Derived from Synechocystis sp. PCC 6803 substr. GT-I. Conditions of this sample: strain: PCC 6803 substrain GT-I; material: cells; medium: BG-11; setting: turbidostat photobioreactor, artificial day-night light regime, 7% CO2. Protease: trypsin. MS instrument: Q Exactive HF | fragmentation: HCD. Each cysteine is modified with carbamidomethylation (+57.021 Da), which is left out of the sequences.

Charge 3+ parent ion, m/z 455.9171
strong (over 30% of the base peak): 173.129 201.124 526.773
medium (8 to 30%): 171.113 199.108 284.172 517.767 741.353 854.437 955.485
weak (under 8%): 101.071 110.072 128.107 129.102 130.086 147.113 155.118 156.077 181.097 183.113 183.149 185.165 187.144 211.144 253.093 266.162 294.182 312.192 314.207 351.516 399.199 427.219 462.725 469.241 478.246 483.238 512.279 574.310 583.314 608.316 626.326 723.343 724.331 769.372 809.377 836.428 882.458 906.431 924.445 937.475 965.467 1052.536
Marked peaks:
147.113  y1 +K
284.172  y2 +H
399.199  y3 +D
512.279  y4 +L
626.326  y5 +N
741.353  y6 +D
854.437  y7 +I
955.485  y8 +T
478.246  y8^2
1052.536  y9 +P
526.773  y9^2
351.516  y9^3
583.314  y10^2 +L
201.124  b2 +TV
314.207  b3 +L
129.102  y1-H2O
130.086  y1-NH3
266.162  y2-H2O
608.316  y5-H2O
723.343  y6-H2O
724.331  y6-NH3
836.428  y7-H2O
937.475  y8-H2O
469.241  y8-H2O^2
517.767  y9-H2O^2
574.310  y10-H2O^2
183.113  b2-H2O
173.129  a2
171.113  int. PT-CO
181.097  int. PT-H2O
183.149  int. LP-CO
199.108  int. PT
211.144  int. LP
253.093  int. DH
294.182  int. LPT-H2O
312.192  int. LPT
427.219  int. PTID
110.072  immonium H
Suggested sequence: TVLPTIDNLDHK
Confidence in the match: confident
Modifications: none
Calculated monoisotopic mass: 1364.7300 Da
Backbone bonds with an ion: 10 of 11
Measured neutral mass: 1364.729 Da